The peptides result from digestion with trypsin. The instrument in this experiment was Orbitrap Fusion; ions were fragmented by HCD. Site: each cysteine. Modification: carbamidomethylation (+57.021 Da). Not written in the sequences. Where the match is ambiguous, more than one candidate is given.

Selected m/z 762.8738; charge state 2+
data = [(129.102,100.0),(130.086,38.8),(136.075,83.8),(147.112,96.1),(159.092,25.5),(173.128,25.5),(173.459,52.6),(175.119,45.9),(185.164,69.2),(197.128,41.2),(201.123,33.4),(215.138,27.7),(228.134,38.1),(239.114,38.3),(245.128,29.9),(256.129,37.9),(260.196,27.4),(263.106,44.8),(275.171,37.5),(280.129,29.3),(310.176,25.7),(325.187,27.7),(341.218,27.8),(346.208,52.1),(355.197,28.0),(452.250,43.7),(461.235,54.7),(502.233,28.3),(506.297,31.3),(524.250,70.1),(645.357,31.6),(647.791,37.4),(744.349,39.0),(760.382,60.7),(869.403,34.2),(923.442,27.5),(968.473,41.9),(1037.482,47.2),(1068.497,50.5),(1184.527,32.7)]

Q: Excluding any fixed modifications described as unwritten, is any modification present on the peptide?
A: Yes. Mods: oxidation on M4.

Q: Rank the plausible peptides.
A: IVQM[+15.9949]NYDAIDAGAK 0.99

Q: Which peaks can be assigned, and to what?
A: 129.102 [y1-H2O]; 147.112 [y1]; 136.075 [imm. Y]; 185.164 [a2]; 760.382 [y8]; 461.235 [y5]; 346.208 [y4]; 1037.482 [y10]; 130.086 [y1-NH3]; 228.134 [internal VQ]; 275.171 [y3]; 647.791 [y12-H2O^2]; 201.123 [y2-NH3]; 1184.527 [y11]; 645.357 [y7]; 341.218 [b3]; 923.442 [y9]

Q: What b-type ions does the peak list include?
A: b3.

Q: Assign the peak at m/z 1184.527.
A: m/z 1184.527 corresponds to y11, i.e. the last 11 residues (MNYDAIDAGAK), charge 1+.

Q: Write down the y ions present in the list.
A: y1, y3, y4, y5, y7, y8, y9, y10 and y11.